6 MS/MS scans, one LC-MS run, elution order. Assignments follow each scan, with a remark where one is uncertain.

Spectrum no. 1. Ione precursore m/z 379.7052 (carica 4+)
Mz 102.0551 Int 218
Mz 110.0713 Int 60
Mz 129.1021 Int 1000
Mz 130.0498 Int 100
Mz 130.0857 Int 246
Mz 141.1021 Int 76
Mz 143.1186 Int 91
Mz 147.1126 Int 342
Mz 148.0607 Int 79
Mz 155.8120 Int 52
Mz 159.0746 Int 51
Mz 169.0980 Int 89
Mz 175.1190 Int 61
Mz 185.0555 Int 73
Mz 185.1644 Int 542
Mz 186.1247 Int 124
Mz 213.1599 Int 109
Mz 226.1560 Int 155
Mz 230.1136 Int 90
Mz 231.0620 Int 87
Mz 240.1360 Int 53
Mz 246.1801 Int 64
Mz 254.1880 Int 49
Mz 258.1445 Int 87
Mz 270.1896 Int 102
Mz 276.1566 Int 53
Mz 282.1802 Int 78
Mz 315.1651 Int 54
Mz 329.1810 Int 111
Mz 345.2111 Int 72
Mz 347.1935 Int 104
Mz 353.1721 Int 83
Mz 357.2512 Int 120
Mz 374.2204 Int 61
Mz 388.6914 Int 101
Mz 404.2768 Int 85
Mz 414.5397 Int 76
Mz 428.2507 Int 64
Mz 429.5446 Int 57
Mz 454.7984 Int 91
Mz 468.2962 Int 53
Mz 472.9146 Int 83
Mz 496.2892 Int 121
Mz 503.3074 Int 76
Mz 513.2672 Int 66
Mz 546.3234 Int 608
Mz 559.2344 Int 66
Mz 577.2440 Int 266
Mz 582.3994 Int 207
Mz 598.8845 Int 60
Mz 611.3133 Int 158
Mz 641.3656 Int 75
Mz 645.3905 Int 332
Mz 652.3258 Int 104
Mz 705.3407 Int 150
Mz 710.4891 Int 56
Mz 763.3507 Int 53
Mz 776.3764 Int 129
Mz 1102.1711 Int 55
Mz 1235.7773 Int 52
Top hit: VLK(+57.02)ENVAKDDAEK
Assignment confidence: 60%
Other candidates: VLKE(+57.02)NVAKDDAEK (confidence 10%); other (confidence 30%)
Matched peaks under the best match: y1 +K 147.1126 | y2 +E 276.1566 | y3 +A 347.1935 | y5 +DD 577.2440 | y6 +K 705.3407 | y6++ 353.1721 | y7 +A 776.3764 | y7++ 388.6914 | y11++ 652.3258 | y12+++ +L 472.9146 | b2 +VL 213.1599 | b5 +K(+57.02)EN 641.3656 | y1-H2O 129.1021 | y1-NH3 130.0857 | y2-H2O 258.1445 | y3-H2O 329.1810 | y5-H2O 559.2344 | a2 185.1644 | internal AKD 315.1651 | internal LK(+57.02)E 428.2507 | immonium E 102.0551

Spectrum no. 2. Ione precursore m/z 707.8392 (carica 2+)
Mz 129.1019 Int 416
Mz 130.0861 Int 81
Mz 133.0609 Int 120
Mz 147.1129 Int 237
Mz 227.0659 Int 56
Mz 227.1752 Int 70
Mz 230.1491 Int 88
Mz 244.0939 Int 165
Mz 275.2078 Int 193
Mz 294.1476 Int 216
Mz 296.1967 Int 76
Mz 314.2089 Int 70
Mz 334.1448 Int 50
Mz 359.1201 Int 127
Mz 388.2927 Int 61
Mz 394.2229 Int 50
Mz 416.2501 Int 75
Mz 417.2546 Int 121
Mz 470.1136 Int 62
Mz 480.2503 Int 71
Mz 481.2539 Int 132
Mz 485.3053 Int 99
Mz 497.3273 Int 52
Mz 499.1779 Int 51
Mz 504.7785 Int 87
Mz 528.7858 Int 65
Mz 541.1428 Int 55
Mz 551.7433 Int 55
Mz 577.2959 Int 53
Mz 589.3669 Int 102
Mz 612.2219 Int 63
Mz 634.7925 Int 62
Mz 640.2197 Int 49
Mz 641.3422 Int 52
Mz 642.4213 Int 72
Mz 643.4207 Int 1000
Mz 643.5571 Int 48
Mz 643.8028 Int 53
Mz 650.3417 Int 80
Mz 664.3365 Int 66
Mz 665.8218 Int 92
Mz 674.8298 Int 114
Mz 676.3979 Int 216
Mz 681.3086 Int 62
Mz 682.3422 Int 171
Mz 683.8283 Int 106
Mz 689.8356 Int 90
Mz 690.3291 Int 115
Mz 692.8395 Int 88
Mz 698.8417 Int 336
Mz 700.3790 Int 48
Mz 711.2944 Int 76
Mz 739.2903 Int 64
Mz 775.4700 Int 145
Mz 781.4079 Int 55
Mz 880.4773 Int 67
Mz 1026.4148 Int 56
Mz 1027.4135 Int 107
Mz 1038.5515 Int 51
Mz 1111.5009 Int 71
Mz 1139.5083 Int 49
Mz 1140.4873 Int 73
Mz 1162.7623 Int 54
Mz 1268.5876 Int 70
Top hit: no reliable match

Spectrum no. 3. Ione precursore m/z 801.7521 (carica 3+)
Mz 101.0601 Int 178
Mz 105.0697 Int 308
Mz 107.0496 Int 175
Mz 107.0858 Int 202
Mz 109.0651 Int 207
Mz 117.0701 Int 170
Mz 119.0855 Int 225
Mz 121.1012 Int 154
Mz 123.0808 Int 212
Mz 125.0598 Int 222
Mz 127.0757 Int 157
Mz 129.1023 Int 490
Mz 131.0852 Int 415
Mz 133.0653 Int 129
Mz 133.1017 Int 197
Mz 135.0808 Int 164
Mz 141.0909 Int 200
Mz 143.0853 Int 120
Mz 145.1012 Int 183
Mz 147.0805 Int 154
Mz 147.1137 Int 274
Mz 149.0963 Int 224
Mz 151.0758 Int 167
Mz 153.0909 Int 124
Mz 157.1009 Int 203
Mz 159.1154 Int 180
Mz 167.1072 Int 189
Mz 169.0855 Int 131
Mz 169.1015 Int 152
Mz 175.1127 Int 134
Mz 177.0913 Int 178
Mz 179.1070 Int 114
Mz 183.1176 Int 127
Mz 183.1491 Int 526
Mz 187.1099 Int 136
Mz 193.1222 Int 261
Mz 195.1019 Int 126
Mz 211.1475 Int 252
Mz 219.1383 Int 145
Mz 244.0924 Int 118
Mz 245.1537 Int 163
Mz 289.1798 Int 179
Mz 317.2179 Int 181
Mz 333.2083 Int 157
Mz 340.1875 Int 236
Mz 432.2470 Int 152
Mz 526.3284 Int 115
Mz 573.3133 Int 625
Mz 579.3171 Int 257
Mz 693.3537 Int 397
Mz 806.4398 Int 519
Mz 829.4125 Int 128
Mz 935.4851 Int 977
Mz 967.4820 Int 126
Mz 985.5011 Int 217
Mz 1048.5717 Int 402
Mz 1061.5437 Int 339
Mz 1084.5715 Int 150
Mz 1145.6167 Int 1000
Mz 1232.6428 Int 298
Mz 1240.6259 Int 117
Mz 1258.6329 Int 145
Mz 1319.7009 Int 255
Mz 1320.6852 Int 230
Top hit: LKNAVQN(+0.98)ESVSSPIELNFDAVK
Assignment confidence: 50%
Other candidates: LKNAVQ(+0.98)NESVSSPIELNFDAVK (confidence 40%); LKN(+0.98)AVQNESVSSPIELNFDAVK (confidence 5%)
Protein match: Cytochrome b-c1 complex subunit 2, mitochondrial (QCR2, P07257)
Organism: Saccharomyces cerevisiae
Matched peaks under the best match: y1 +K 147.1137 | y3 +AV 317.2179 | y3++ 159.1154 | y4 +D 432.2470 | y5 +F 579.3171 | y6 +N 693.3537 | y7 +L 806.4398 | y8 +E 935.4851 | y9 +I 1048.5717 | y10 +P 1145.6167 | y10++ 573.3133 | y11 +S 1232.6428 | y12 +S 1319.7009 | b5 526.3284 | b9 985.5011 | b10 +V 1084.5715 | b12 +SS 1258.6329 | y1-H2O 129.1023 | b9-H2O 967.4820 | b12-H2O 1240.6259 | internal SV 187.1099 | internal QN(+0.98) 244.0924 | internal PIE 340.1875

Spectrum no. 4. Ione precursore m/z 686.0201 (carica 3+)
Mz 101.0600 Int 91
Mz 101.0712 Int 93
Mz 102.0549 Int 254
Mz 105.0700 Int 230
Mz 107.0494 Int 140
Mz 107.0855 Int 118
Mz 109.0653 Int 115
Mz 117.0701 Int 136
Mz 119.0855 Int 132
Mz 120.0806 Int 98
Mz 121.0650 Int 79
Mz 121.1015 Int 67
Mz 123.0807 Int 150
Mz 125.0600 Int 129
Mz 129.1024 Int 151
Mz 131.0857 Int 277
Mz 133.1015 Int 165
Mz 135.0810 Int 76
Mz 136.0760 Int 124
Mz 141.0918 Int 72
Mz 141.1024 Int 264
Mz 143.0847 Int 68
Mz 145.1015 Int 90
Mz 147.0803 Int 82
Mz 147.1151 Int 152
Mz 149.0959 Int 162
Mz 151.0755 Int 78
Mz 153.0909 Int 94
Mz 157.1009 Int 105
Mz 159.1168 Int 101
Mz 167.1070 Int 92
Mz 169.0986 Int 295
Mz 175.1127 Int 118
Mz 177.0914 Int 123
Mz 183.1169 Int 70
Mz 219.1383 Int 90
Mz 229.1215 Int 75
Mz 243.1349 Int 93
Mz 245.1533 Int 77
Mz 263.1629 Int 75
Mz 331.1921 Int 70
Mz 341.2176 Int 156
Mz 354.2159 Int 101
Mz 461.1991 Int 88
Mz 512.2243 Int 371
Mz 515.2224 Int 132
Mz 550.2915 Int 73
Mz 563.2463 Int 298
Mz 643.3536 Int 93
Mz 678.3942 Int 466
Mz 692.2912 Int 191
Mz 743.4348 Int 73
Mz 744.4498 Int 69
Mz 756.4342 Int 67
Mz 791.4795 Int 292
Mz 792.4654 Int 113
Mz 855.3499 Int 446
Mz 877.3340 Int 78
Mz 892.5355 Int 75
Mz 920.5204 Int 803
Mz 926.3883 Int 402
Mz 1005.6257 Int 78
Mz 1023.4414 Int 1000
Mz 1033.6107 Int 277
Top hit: KGPAPLNLEIPAYEFD(-18.01)GDK
Assignment confidence: 45%
Other candidates: KGPAPLNLEIPAYEFDGD(-18.01)K (confidence 40%); other (confidence 15%)
Protein match: Cytochrome b-c1 complex subunit Rieske, mitochondrial (RIP1, P08067)
Organism: Saccharomyces cerevisiae
Matched peaks under the best match: y1 +K 147.1151 | y5 563.2463 | y6 +E 692.2912 | y7 +Y 855.3499 | y8 +A 926.3883 | y9 +P 1023.4414 | y9++ 512.2243 | b4 354.2159 | b7 +PLN 678.3942 | b8 +L 791.4795 | b9 +E 920.5204 | b10 +I 1033.6107 | y1-H2O 129.1024 | b2-NH3 169.0986 | b7-NH3++ 331.1921 | internal LE 243.1349 | internal LNL 341.2176 | immonium E 102.0549 | immonium F 120.0806 | immonium Y 136.0760

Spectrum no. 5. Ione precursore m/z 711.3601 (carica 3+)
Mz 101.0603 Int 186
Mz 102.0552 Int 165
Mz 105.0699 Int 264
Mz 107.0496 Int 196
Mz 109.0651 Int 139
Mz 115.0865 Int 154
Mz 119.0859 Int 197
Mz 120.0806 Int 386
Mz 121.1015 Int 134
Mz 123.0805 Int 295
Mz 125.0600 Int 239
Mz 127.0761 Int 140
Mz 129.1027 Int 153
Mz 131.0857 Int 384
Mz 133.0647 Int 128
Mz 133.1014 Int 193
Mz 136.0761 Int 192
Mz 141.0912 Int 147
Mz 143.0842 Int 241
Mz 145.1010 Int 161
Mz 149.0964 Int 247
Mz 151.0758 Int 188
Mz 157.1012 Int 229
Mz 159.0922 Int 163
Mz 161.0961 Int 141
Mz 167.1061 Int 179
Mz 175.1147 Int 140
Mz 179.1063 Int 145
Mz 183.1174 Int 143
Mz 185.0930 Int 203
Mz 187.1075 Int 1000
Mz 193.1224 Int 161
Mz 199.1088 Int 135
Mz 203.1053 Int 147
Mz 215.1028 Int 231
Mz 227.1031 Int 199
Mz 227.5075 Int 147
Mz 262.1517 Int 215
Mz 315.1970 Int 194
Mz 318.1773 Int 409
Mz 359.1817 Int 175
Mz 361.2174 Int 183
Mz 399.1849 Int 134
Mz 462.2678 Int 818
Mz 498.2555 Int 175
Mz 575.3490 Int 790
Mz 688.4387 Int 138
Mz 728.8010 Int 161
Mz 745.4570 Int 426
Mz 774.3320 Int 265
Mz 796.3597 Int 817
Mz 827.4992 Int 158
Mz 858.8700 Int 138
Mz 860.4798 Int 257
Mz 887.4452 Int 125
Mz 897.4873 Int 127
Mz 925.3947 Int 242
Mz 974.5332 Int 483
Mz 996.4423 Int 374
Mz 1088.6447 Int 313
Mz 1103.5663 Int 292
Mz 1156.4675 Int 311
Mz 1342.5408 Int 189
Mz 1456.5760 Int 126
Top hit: AAPETGIM(+15.99)ELENN(+0.98)GLITVSR
Assignment confidence: 90%
Protein match: Mitochondrial escape protein 2 (YME2, P32843)
Organism: Saccharomyces cerevisiae
Matched peaks: y2 +SR 262.1517 | y3 +V 361.2174 | y4 +T 462.2678 | y5 +I 575.3490 | y6 +L 688.4387 | y7 +G 745.4570 | y8 +N(+0.98) 860.4798 | y9 +N 974.5332 | y10 +E 1103.5663 | b2 +AA 143.0842 | a2 115.0865 | internal APET 399.1849 | internal PETGI 498.2555 | immonium E 102.0552

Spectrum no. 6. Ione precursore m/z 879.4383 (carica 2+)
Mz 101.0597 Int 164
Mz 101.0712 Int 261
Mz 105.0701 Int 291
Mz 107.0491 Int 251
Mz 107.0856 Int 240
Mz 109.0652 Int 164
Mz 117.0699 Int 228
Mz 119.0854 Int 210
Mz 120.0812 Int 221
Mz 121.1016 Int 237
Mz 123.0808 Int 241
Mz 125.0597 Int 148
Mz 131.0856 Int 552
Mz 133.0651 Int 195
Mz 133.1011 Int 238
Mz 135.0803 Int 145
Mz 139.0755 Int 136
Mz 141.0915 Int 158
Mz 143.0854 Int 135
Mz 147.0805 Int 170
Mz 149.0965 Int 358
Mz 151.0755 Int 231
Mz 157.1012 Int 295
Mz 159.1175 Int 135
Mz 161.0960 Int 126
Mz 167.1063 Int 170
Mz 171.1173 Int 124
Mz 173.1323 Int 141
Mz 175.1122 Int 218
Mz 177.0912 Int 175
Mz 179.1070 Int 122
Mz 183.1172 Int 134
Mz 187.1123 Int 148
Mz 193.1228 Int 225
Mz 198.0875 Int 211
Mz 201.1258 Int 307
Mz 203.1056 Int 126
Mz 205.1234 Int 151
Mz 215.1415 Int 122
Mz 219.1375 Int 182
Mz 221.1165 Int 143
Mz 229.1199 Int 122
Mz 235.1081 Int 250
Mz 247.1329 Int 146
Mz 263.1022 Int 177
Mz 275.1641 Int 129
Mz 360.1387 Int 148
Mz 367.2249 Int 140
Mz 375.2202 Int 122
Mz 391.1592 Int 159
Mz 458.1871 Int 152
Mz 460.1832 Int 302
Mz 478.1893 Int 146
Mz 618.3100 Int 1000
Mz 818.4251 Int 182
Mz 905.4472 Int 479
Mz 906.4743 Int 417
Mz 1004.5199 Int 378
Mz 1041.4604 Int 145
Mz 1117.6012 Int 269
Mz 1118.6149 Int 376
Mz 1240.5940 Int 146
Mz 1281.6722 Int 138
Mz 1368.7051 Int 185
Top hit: no reliable match

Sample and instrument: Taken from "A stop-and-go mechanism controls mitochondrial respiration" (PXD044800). Organism(s): Saccharomyces cerevisiae. The study asks how assembly of respiratory complex IV and ATP synthase (complex V) is coordinated in yeast mitochondria, identifying the protein Mra1 as a brake on complex IV assembly. Mitochondria from wild-type and knockout yeast were analysed by complexome profiling (blue-native gel slices) and by differential label-free proteomics of triplicate mitochondrial preparations. Mitochondria solubilised in digitonin for blue-native PAGE slices, or in Laemmli buffer for SDS-PAGE sections; in-gel tryptic digestion; nano-LC C18 reversed phase; Orbitrap Exploris 480, positive mode, data-dependent HCD MS/MS, label-free. Conditions of this sample: material: mitochondria. The proteins were cleaved with trypsin. The mass spectrometer was Orbitrap Exploris 480.